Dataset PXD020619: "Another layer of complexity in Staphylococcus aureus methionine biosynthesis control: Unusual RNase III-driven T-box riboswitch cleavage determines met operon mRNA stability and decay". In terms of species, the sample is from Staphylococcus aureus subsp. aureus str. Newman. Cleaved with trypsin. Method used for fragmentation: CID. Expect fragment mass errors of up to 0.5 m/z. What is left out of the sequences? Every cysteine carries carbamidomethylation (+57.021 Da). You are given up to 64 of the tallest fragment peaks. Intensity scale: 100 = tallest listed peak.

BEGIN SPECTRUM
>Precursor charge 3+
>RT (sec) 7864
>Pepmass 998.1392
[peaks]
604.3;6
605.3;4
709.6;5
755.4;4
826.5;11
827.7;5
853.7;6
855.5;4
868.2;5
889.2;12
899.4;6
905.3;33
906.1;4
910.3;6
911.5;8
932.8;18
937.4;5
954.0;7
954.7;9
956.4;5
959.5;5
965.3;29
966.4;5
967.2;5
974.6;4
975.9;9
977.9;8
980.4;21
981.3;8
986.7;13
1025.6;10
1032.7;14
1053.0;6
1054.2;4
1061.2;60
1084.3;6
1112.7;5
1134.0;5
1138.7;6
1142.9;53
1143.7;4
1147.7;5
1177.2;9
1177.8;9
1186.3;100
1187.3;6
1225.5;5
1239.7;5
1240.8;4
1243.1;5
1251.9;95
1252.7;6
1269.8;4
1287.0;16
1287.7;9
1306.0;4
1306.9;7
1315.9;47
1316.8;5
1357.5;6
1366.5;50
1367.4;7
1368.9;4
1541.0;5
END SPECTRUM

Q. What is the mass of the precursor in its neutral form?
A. 2991.396 Da, where the mass equals 3 times (m/z − 1.00728).

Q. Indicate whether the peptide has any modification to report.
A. The answer is yes: a heavy SILAC label on K29.

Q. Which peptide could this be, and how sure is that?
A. FNTGAMSYGSISAEAHETLAQAMNQLGGK[Label:13C(6)15N(2)]
Estimated confidence: good
Also possible: FNTGAMSYGSISAEAHETLAQAMNQIGGK[Label:13C(6)15N(2)] (speculative)
I/L variants: identical fragment masses.

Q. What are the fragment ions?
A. 755.4 is y(7), 826.5 is y(8) +A, 954.7 is y(9) +Q, 1025.6 is y(10) +A, 1138.7 is y(11) +L, 1239.7 is y(12) +T, 1368.9 is y(13) +E, 853.7 is y(16)^2+ +EAH, 889.2 is y(17)^2+ +A, 932.8 is y(18)^2+ +S, 1032.7 is y(20)^2+ +SI, 1061.2 is y(21)^2+ +G, 1142.9 is y(22)^2+ +Y, 1186.3 is y(23)^2+ +S, 1251.9 is y(24)^2+ +M, 1287.0 is y(25)^2+ +A, 1315.9 is y(26)^2+ +G, 1366.5 is y(27)^2+ +T, 1287.7 is b(13), 1084.3 is b(21)^2+, 604.3 is b(6)-H2O, 855.5 is b(8)-NH3, 911.5 is b(9)-H2O or y(27)^3+, 975.9 is b(19)-H2O^2+ or b(19)-NH3^2+, 980.4 is y(19)-H2O^2+ or y(19)-NH3^2+, 1240.8 is y(12) iso1

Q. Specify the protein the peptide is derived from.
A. Glutamate synthase, large subunit (gltB, A0A0H3KEH4), residues 850 to 878.

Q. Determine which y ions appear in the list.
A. y7, y8, y9, y10, y11, y12, y13, y16, y17, y18, y20, y21, y22, y23, y24, y25, y26 and y27.

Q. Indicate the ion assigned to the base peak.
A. It is y(23)^2+ at m/z 1186.3: the last 23 residues (SYGSISAEAHETLAQAMNQLGGK), charge 2+.